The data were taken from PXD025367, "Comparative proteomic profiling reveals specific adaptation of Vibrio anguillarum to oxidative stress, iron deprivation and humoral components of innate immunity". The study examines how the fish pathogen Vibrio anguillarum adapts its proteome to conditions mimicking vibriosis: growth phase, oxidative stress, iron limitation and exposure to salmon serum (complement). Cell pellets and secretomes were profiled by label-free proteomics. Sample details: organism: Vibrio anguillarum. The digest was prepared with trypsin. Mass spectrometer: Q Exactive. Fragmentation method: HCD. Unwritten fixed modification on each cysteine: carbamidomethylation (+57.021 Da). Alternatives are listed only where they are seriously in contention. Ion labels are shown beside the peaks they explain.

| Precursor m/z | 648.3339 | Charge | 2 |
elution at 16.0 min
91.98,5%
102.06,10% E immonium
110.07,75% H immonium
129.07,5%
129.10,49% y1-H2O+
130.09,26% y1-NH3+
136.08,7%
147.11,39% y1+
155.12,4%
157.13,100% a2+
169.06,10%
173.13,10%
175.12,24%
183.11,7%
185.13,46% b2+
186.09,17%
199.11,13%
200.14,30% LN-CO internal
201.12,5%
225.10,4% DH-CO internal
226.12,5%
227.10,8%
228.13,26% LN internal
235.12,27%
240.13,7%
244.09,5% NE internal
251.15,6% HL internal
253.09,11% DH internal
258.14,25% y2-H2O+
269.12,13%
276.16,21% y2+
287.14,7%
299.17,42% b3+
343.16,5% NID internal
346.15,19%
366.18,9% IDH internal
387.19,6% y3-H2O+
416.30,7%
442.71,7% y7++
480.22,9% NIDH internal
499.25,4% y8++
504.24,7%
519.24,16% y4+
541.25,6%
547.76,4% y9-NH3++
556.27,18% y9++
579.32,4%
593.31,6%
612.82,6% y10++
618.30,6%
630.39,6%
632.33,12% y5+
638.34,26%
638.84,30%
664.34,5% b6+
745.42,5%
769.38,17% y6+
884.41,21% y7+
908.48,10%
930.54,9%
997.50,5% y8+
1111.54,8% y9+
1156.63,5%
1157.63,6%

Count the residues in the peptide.
Its length is 11 residues.

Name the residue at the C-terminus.
It is lysine (K).

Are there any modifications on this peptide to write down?
No, none to report.

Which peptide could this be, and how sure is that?
- ALNIDHLNEEK (0.99)

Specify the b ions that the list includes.
b2, b3 and b6.

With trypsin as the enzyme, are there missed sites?
Zero missed sites.

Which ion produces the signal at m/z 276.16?
The peak at m/z 276.16 comes from y2+, that is, the last 2 residues (EK), charge 1+.